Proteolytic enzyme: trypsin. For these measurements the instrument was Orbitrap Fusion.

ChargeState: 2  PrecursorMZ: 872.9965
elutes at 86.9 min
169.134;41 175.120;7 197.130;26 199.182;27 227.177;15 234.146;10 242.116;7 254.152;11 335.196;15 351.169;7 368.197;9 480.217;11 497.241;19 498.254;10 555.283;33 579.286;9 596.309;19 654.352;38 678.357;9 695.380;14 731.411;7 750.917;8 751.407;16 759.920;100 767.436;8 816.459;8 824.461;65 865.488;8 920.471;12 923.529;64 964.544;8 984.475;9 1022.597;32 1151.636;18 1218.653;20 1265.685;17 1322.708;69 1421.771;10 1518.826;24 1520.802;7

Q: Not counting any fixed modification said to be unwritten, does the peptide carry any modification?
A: None to report.

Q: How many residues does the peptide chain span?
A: 17 amino acid residues.

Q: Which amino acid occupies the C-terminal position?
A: K = lysine.

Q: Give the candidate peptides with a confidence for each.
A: ILPVGNEVVGIVGYTSK
Reliability: almost certain, 99%
Other candidates: none

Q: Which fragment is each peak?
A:
mz,ion
234.146,y2
335.196,y3
498.254,y4
555.283,y5
654.352,y6
767.436,y7
824.461,y8
923.529,y9
1022.597,y10
1151.636,y11
1265.685,y12
1322.708,y13
1421.771,y14
1518.826,y15
759.920,y15^2
816.459,y16^2
227.177,b2
750.917,y15-H2O^2
751.407,y15-NH3^2
199.182,a2
169.134,PV-CO internal
197.130,PV internal
254.152,PVG internal
368.197,PVGN internal
497.241,PVGNE internal
596.309,PVGNEV internal

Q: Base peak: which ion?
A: The peak at m/z 759.920 is assigned to y15^2, which represents the last 15 residues (PVGNEVVGIVGYTSK), charge 2+.

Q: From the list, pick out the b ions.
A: b2.

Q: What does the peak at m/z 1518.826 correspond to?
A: The peak at m/z 1518.826 is y15: the last 15 residues (PVGNEVVGIVGYTSK), charge 1+.